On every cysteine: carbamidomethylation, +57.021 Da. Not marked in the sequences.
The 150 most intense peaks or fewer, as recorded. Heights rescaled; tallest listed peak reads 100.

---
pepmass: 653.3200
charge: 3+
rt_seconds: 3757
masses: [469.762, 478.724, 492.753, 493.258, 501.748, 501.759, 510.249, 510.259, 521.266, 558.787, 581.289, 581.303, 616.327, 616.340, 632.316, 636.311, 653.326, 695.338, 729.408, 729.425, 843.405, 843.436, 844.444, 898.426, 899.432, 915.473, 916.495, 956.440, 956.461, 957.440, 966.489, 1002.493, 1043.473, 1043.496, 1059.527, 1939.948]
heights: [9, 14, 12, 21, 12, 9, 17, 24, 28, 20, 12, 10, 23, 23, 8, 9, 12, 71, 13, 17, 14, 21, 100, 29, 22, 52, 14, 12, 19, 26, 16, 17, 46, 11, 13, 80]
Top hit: KGTITDLDASGGFNADFTK
Confidence in the match: high, 99%
Calculated mass: 1956.9429 Da; Precursor mass error: -2.4 ppm; Intensity explained: 56%; Cleavages seen: 10 of 18; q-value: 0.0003; Protein match: Uncharacterized protein (PSV3_00297, A0AAF0AN79)
Peak identities:
478.72	y9++
492.75	b10-H2O++
501.76	b10++
510.26	y4+
521.27	b11-H2O++
558.79	b12++
581.29	y5+
616.33	b6+
632.32	b13++
695.34	y6+
729.41	b7+
844.44	b8+
915.47	b9+
956.44	y9+
1002.49	b10+
1043.47	y10+
1059.53	b11+

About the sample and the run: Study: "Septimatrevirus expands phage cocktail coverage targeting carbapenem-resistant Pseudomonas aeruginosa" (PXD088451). Digestion protease: trypsin. Instrument | timsTOF HT.